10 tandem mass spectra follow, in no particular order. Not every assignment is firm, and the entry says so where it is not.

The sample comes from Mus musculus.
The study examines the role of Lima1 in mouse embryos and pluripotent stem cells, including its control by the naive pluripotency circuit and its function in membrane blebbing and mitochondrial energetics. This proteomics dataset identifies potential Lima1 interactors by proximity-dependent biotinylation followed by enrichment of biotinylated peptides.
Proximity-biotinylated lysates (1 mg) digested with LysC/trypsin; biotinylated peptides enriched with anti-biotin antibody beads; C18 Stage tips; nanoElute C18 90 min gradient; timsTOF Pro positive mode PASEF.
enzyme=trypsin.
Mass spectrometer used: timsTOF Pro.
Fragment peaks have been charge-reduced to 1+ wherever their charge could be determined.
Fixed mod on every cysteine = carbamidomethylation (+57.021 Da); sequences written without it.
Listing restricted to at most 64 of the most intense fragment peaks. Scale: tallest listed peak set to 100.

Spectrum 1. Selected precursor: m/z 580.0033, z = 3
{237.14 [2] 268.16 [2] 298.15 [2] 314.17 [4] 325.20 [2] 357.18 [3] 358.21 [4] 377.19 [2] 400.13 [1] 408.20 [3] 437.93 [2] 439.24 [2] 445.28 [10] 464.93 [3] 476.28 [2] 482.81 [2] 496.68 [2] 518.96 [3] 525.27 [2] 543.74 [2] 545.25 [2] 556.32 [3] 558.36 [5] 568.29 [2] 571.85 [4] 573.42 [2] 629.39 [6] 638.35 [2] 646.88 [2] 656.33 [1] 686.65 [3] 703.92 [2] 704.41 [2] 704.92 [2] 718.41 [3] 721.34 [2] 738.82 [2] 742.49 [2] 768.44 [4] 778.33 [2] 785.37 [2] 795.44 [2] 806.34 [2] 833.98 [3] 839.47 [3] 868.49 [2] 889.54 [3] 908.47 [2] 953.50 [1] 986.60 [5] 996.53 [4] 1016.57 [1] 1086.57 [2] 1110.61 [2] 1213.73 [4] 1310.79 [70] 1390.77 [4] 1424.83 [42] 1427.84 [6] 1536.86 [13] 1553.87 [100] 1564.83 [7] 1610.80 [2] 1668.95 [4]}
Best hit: no reliable match

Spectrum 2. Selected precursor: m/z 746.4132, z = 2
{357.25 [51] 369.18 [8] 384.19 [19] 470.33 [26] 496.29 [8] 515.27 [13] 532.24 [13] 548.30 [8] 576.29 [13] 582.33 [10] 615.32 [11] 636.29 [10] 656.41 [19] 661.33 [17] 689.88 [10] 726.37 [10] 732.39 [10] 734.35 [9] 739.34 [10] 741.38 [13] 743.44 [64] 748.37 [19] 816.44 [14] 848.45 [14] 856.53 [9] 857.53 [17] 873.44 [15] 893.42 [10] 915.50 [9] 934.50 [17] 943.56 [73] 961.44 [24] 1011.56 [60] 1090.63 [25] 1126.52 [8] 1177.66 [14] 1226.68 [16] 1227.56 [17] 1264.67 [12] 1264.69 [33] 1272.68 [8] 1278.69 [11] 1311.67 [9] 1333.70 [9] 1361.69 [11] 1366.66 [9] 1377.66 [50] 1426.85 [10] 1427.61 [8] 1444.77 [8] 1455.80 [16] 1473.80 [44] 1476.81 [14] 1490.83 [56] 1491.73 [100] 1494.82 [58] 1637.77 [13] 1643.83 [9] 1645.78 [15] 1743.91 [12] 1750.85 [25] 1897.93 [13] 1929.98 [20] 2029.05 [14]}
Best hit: LNSSFSISWLPLK
ID confidence: secure
Calculated monoisotopic mass: 1490.8133 Da
Explained intensity: 27%
Bonds covered: 10 of 12
Source protein: Protein MMS22-like (Mms22l, B1AUR6)
Protein positions: 433-445
Fragment ions:
{357.25 [51] [y3] 369.18 [8] [unknown] 384.19 [19] [b4-H2O] 470.33 [26] [y4] 496.29 [8] [unknown] 515.27 [13] [unknown] 532.24 [13] [unknown] 548.30 [8] [unknown] 576.29 [13] [unknown] 582.33 [10] [unknown] 615.32 [11] [unknown] 636.29 [10] [b6] 656.41 [19] [y5] 661.33 [17] [unknown] 689.88 [10] [y12++] 726.37 [10] [unknown] 732.39 [10] [unknown] 734.35 [9] [unknown] 739.34 [10] [unknown] 741.38 [13] [unknown] 743.44 [64] [y6] 748.37 [19] [unknown] 816.44 [14] [unknown] 848.45 [14] [unknown] 856.53 [9] [y7] 857.53 [17] [unknown] 873.44 [15] [unknown] 893.42 [10] [unknown] 915.50 [9] [unknown] 934.50 [17] [unknown] 943.56 [73] [y8] 961.44 [24] [unknown] 1011.56 [60] [unknown] 1090.63 [25] [y9] 1126.52 [8] [unknown] 1177.66 [14] [y10] 1226.68 [16] [unknown] 1227.56 [17] [unknown] 1264.67 [12] [unknown] 1264.69 [33] [y11] 1272.68 [8] [unknown] 1278.69 [11] [unknown] 1311.67 [9] [unknown] 1333.70 [9] [unknown] 1361.69 [11] [unknown] 1366.66 [9] [unknown] 1377.66 [50] [unknown] 1426.85 [10] [unknown] 1427.61 [8] [unknown] 1444.77 [8] [unknown] 1455.80 [16] [unknown] 1473.80 [44] [unknown] 1476.81 [14] [unknown] 1490.83 [56] [unknown] 1491.73 [100] [unknown] 1494.82 [58] [unknown] 1637.77 [13] [unknown] 1643.83 [9] [unknown] 1645.78 [15] [unknown] 1743.91 [12] [unknown] 1750.85 [25] [unknown] 1897.93 [13] [unknown] 1929.98 [20] [unknown] 2029.05 [14] [unknown]}

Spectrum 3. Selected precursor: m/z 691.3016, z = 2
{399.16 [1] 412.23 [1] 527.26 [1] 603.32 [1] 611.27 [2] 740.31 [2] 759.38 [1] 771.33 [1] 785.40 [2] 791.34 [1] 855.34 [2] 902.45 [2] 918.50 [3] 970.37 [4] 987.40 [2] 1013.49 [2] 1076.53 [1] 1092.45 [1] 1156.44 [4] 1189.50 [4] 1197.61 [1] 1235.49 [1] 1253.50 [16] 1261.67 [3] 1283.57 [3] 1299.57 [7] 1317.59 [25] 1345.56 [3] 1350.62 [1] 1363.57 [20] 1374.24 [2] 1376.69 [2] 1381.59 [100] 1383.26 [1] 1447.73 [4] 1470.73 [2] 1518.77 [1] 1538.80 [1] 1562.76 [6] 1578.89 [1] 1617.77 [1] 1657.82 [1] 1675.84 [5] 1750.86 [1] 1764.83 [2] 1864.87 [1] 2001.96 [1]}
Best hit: KPWDDETDM(+15.99)TK
ID confidence: probable
Calculated monoisotopic mass: 1380.5867 Da
Explained intensity: 57%
Bonds covered: 8 of 10
Fragment ions:
{399.16 [1] [unknown] 412.23 [1] [b3] 527.26 [1] [b4] 603.32 [1] [unknown] 611.27 [2] [y5] 740.31 [2] [y6] 759.38 [1] [unknown] 771.33 [1] [b6] 785.40 [2] [unknown] 791.34 [1] [y7-CH4SO] 855.34 [2] [y7] 902.45 [2] [unknown] 918.50 [3] [unknown] 970.37 [4] [y8] 987.40 [2] [b8] 1013.49 [2] [unknown] 1076.53 [1] [unknown] 1092.45 [1] [y9-CH4SO] 1156.44 [4] [y9] 1189.50 [4] [y10-CH4SO] 1197.61 [1] [unknown] 1235.49 [1] [b10] 1253.50 [16] [y10] 1261.67 [3] [unknown] 1283.57 [3] [unknown] 1299.57 [7] [unknown] 1317.59 [25] [unknown] 1345.56 [3] [unknown] 1350.62 [1] [unknown] 1363.57 [20] [unknown] 1374.24 [2] [unknown] 1376.69 [2] [unknown] 1381.59 [100] [precursor] 1383.26 [1] [unknown] 1447.73 [4] [unknown] 1470.73 [2] [unknown] 1518.77 [1] [unknown] 1538.80 [1] [unknown] 1562.76 [6] [unknown] 1578.89 [1] [unknown] 1617.77 [1] [unknown] 1657.82 [1] [unknown] 1675.84 [5] [unknown] 1750.86 [1] [unknown] 1764.83 [2] [unknown] 1864.87 [1] [unknown] 2001.96 [1] [unknown]}

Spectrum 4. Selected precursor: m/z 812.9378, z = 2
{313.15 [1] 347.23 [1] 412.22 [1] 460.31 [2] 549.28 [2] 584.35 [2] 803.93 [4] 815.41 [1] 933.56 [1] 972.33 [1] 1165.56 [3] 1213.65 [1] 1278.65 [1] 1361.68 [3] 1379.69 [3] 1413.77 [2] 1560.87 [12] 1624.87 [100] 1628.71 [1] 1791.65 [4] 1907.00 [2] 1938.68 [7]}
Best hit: PNTVHLM(+15.99)QLDITVK
ID confidence: secure
Calculated monoisotopic mass: 1623.8654 Da
Explained intensity: 80%
Bonds covered: 7 of 13
Source protein: NADH dehydrogenase [ubiquinone] 1 alpha subcomplex subunit 6 (Ndufa6, Q9CQZ5)
Protein positions: 47-60
Fragment ions:
{313.15 [1] [b3] 347.23 [1] [y3] 412.22 [1] [b4] 460.31 [2] [y4] 549.28 [2] [b5] 584.35 [2] [unknown] 803.93 [4] [precursor-H2O++] 815.41 [1] [unknown] 933.56 [1] [unknown] 972.33 [1] [unknown] 1165.56 [3] [b10] 1213.65 [1] [y10] 1278.65 [1] [b11] 1361.68 [3] [b12-H2O] 1379.69 [3] [b12] 1413.77 [2] [y12] 1560.87 [12] [unknown] 1624.87 [100] [precursor] 1628.71 [1] [unknown] 1791.65 [4] [unknown] 1907.00 [2] [unknown] 1938.68 [7] [unknown]}

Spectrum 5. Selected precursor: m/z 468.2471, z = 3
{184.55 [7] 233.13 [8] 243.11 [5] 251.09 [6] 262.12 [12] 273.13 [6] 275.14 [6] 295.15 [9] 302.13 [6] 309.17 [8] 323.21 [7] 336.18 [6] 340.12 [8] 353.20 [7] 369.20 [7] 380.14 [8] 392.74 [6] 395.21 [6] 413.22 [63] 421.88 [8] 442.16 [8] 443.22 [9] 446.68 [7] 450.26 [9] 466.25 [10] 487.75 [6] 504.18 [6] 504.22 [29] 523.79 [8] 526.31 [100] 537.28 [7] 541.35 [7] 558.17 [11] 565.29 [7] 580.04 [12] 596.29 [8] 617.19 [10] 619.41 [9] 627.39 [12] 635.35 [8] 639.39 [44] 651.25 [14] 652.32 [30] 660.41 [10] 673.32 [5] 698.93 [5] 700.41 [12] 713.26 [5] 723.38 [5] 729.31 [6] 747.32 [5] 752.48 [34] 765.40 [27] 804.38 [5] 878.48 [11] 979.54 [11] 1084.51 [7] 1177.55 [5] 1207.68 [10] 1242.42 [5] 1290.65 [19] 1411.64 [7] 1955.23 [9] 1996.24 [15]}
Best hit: NQNFM(+15.99)LIITHR
ID confidence: secure
Calculated monoisotopic mass: 1401.7187 Da
Explained intensity: 43%
Bonds covered: 7 of 10
Source protein: FAS-associated factor 1 (Faf1, P54731)
Protein positions: 190-200
Fragment ions:
{184.55 [7] [unknown] 233.13 [8] [unknown] 243.11 [5] [b2] 251.09 [6] [unknown] 262.12 [12] [unknown] 273.13 [6] [unknown] 275.14 [6] [unknown] 295.15 [9] [y2-NH3] 302.13 [6] [unknown] 309.17 [8] [unknown] 323.21 [7] [unknown] 336.18 [6] [unknown] 340.12 [8] [b3-NH3] 353.20 [7] [unknown] 369.20 [7] [unknown] 380.14 [8] [unknown] 392.74 [6] [unknown] 395.21 [6] [y3-H2O] 413.22 [63] [y3] 421.88 [8] [unknown] 442.16 [8] [unknown] 443.22 [9] [unknown] 446.68 [7] [unknown] 450.26 [9] [y7++] 466.25 [10] [unknown] 487.75 [6] [unknown] 504.18 [6] [unknown] 504.22 [29] [b4] 523.79 [8] [y8++] 526.31 [100] [y4] 537.28 [7] [unknown] 541.35 [7] [unknown] 558.17 [11] [unknown] 565.29 [7] [unknown] 580.04 [12] [unknown] 596.29 [8] [unknown] 617.19 [10] [unknown] 619.41 [9] [unknown] 627.39 [12] [unknown] 635.35 [8] [unknown] 639.39 [44] [y5] 651.25 [14] [b5] 652.32 [30] [unknown] 660.41 [10] [unknown] 673.32 [5] [unknown] 698.93 [5] [unknown] 700.41 [12] [unknown] 713.26 [5] [unknown] 723.38 [5] [unknown] 729.31 [6] [unknown] 747.32 [5] [b6-NH3] 752.48 [34] [y6] 765.40 [27] [unknown] 804.38 [5] [unknown] 878.48 [11] [unknown] 979.54 [11] [unknown] 1084.51 [7] [unknown] 1177.55 [5] [unknown] 1207.68 [10] [unknown] 1242.42 [5] [unknown] 1290.65 [19] [unknown] 1411.64 [7] [unknown] 1955.23 [9] [unknown] 1996.24 [15] [unknown]}

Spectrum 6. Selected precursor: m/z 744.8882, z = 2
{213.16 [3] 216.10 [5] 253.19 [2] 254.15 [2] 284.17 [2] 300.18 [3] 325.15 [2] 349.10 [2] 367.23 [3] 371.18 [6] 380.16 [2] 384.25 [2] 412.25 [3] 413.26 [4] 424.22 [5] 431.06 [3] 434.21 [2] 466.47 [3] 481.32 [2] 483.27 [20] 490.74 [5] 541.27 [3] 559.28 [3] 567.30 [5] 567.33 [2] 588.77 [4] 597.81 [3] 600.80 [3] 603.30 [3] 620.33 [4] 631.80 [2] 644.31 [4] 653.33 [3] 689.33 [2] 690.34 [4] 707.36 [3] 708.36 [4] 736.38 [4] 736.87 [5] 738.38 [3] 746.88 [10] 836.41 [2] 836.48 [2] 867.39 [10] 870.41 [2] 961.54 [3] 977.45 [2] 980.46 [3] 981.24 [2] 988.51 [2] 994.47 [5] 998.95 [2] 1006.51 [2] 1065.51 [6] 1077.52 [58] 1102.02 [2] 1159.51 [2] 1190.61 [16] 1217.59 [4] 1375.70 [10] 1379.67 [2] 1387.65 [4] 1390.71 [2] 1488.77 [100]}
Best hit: IANLPLCSHPNPR
ID confidence: secure
Calculated monoisotopic mass: 1487.7667 Da
Explained intensity: 65%
Bonds covered: 9 of 12
Source protein: Spermidine synthase (Srm, Q64674)
Protein positions: 83-95
Fragment ions:
{213.16 [3] [unknown] 216.10 [5] [unknown] 253.19 [2] [unknown] 254.15 [2] [unknown] 284.17 [2] [unknown] 300.18 [3] [unknown] 325.15 [2] [unknown] 349.10 [2] [unknown] 367.23 [3] [unknown] 371.18 [6] [PLC internal] 380.16 [2] [unknown] 384.25 [2] [unknown] 412.25 [3] [unknown] 413.26 [4] [unknown] 424.22 [5] [unknown] 431.06 [3] [unknown] 434.21 [2] [unknown] 466.47 [3] [unknown] 481.32 [2] [unknown] 483.27 [20] [y4] 490.74 [5] [y8++] 541.27 [3] [unknown] 559.28 [3] [unknown] 567.30 [5] [unknown] 567.33 [2] [unknown] 588.77 [4] [unknown] 597.81 [3] [unknown] 600.80 [3] [unknown] 603.30 [3] [y5-NH3] 620.33 [4] [y5] 631.80 [2] [unknown] 644.31 [4] [y11-NH3++] 653.33 [3] [unknown] 689.33 [2] [unknown] 690.34 [4] [y6-NH3] 707.36 [3] [y6] 708.36 [4] [unknown] 736.38 [4] [precursor-NH3++] 736.87 [5] [unknown] 738.38 [3] [unknown] 746.88 [10] [unknown] 836.41 [2] [unknown] 836.48 [2] [unknown] 867.39 [10] [y7] 870.41 [2] [unknown] 961.54 [3] [unknown] 977.45 [2] [unknown] 980.46 [3] [y8] 981.24 [2] [unknown] 988.51 [2] [b9-H2O] 994.47 [5] [unknown] 998.95 [2] [unknown] 1006.51 [2] [b9] 1065.51 [6] [unknown] 1077.52 [58] [y9] 1102.02 [2] [unknown] 1159.51 [2] [unknown] 1190.61 [16] [y10] 1217.59 [4] [b11] 1375.70 [10] [y12] 1379.67 [2] [unknown] 1387.65 [4] [unknown] 1390.71 [2] [unknown] 1488.77 [100] [precursor]}

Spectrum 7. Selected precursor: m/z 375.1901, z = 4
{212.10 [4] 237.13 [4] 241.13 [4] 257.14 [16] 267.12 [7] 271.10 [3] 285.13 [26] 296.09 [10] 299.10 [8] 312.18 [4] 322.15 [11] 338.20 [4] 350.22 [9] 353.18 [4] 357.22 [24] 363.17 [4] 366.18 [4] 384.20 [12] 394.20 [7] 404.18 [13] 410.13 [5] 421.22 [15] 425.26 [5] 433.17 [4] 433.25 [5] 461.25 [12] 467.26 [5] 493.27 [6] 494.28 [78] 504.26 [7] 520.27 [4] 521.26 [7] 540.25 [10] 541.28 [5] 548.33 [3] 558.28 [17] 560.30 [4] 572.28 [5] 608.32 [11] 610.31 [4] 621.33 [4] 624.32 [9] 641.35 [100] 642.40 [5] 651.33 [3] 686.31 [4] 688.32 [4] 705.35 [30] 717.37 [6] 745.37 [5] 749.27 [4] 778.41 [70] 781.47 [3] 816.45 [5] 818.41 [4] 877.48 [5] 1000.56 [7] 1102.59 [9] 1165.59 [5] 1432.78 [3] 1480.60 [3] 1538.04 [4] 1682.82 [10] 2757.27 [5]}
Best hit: WEQLVHFHVM(+15.99)R
ID confidence: probable
Calculated monoisotopic mass: 1496.7347 Da
Explained intensity: 54%
Bonds covered: 4 of 10
Source protein: Proteasome assembly chaperone 4 (Psmg4, P0C7N9)
Protein positions: 22-32
Fragment ions:
{212.10 [4] [unknown] 237.13 [4] [unknown] 241.13 [4] [unknown] 257.14 [16] [unknown] 267.12 [7] [unknown] 271.10 [3] [unknown] 285.13 [26] [unknown] 296.09 [10] [unknown] 299.10 [8] [unknown] 312.18 [4] [unknown] 322.15 [11] [y2] 338.20 [4] [unknown] 350.22 [9] [unknown] 353.18 [4] [y5++] 357.22 [24] [y3-CH4SO] 363.17 [4] [unknown] 366.18 [4] [unknown] 384.20 [12] [unknown] 394.20 [7] [unknown] 404.18 [13] [unknown] 410.13 [5] [unknown] 421.22 [15] [y3] 425.26 [5] [unknown] 433.17 [4] [unknown] 433.25 [5] [unknown] 461.25 [12] [unknown] 467.26 [5] [unknown] 493.27 [6] [unknown] 494.28 [78] [y4-CH4SO] 504.26 [7] [unknown] 520.27 [4] [unknown] 521.26 [7] [unknown] 540.25 [10] [b4-NH3] 541.28 [5] [unknown] 548.33 [3] [unknown] 558.28 [17] [y4] 560.30 [4] [unknown] 572.28 [5] [unknown] 608.32 [11] [unknown] 610.31 [4] [unknown] 621.33 [4] [unknown] 624.32 [9] [unknown] 641.35 [100] [y5-CH4SO] 642.40 [5] [unknown] 651.33 [3] [unknown] 686.31 [4] [unknown] 688.32 [4] [y5-NH3] 705.35 [30] [y5] 717.37 [6] [unknown] 745.37 [5] [unknown] 749.27 [4] [unknown] 778.41 [70] [y6-CH4SO] 781.47 [3] [unknown] 816.45 [5] [unknown] 818.41 [4] [unknown] 877.48 [5] [y7-CH4SO] 1000.56 [7] [unknown] 1102.59 [9] [unknown] 1165.59 [5] [y9-NH3] 1432.78 [3] [unknown] 1480.60 [3] [unknown] 1538.04 [4] [unknown] 1682.82 [10] [unknown] 2757.27 [5] [unknown]}

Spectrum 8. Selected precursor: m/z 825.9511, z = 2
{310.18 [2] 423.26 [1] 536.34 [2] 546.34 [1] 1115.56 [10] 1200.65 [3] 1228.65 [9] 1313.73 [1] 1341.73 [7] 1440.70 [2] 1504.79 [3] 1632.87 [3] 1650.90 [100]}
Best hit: LLYRPGHYDILYK
ID confidence: probable
Calculated monoisotopic mass: 1649.8930 Da
Explained intensity: 96%
Bonds covered: 5 of 12
Source protein: Ubiquitin thioesterase OTUB1 (Otub1, Q7TQI3)
Protein positions: 259-271
Fragment ions:
{310.18 [2] [y2] 423.26 [1] [y3] 536.34 [2] [y4] 546.34 [1] [b4] 1115.56 [10] [b9] 1200.65 [3] [a10] 1228.65 [9] [b10] 1313.73 [1] [a11] 1341.73 [7] [b11] 1440.70 [2] [unknown] 1504.79 [3] [b12] 1632.87 [3] [unknown] 1650.90 [100] [precursor]}

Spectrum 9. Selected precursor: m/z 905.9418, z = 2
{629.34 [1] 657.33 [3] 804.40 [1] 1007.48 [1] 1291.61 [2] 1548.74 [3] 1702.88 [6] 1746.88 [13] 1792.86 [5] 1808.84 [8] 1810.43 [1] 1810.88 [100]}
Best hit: YVGSLHFNITEDM(+15.99)LR
ID confidence: probable
Calculated monoisotopic mass: 1809.8720 Da
Explained intensity: 77%
Bonds covered: 4 of 14
Source protein: RNA-binding protein 39 (Rbm39, Q8VH51)
Protein positions: 253-267
Fragment ions:
{629.34 [1] [a6] 657.33 [3] [b6] 804.40 [1] [b7] 1007.48 [1] [y8] 1291.61 [2] [y10] 1548.74 [3] [y13] 1702.88 [6] [unknown] 1746.88 [13] [unknown] 1792.86 [5] [unknown] 1808.84 [8] [unknown] 1810.43 [1] [unknown] 1810.88 [100] [precursor]}

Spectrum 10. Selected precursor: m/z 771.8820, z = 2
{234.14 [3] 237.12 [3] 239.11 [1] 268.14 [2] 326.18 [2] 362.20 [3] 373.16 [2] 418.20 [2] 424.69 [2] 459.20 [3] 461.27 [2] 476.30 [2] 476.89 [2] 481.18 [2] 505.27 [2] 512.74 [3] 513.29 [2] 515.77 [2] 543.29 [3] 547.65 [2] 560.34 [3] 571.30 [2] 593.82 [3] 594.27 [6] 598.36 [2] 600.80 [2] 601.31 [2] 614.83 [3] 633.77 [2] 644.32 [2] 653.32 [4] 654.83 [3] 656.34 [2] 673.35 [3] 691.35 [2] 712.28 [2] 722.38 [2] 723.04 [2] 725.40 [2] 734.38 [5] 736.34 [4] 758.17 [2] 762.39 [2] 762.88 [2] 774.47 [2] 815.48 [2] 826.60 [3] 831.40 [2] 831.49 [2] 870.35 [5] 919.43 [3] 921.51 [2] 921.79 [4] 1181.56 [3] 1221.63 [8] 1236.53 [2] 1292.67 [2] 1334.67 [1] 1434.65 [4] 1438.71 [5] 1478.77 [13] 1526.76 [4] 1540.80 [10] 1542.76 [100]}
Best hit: YSAHYM(+15.99)TLVVQSK
ID confidence: probable
Calculated monoisotopic mass: 1541.7548 Da
Explained intensity: 50%
Bonds covered: 10 of 12
Source protein: Nardilysin (Nrdc, Q8BHG1)
Protein positions: 385-397
Fragment ions:
{234.14 [3] [y2] 237.12 [3] [unknown] 239.11 [1] [unknown] 268.14 [2] [unknown] 326.18 [2] [unknown] 362.20 [3] [y3] 373.16 [2] [unknown] 418.20 [2] [unknown] 424.69 [2] [unknown] 459.20 [3] [b4] 461.27 [2] [y4] 476.30 [2] [unknown] 476.89 [2] [unknown] 481.18 [2] [unknown] 505.27 [2] [unknown] 512.74 [3] [unknown] 513.29 [2] [unknown] 515.77 [2] [unknown] 543.29 [3] [unknown] 547.65 [2] [unknown] 560.34 [3] [y5] 571.30 [2] [unknown] 593.82 [3] [unknown] 594.27 [6] [unknown] 598.36 [2] [unknown] 600.80 [2] [unknown] 601.31 [2] [unknown] 614.83 [3] [unknown] 633.77 [2] [unknown] 644.32 [2] [unknown] 653.32 [4] [unknown] 654.83 [3] [unknown] 656.34 [2] [unknown] 673.35 [3] [unknown] 691.35 [2] [unknown] 712.28 [2] [unknown] 722.38 [2] [unknown] 723.04 [2] [unknown] 725.40 [2] [unknown] 734.38 [5] [unknown] 736.34 [4] [unknown] 758.17 [2] [unknown] 762.39 [2] [unknown] 762.88 [2] [precursor-H2O++] 774.47 [2] [y7] 815.48 [2] [unknown] 826.60 [3] [unknown] 831.40 [2] [unknown] 831.49 [2] [unknown] 870.35 [5] [b7] 919.43 [3] [b8-CH4SO] 921.51 [2] [y8] 921.79 [4] [unknown] 1181.56 [3] [b10] 1221.63 [8] [y10] 1236.53 [2] [unknown] 1292.67 [2] [y11] 1334.67 [1] [unknown] 1434.65 [4] [unknown] 1438.71 [5] [unknown] 1478.77 [13] [unknown] 1526.76 [4] [unknown] 1540.80 [10] [unknown] 1542.76 [100] [precursor]}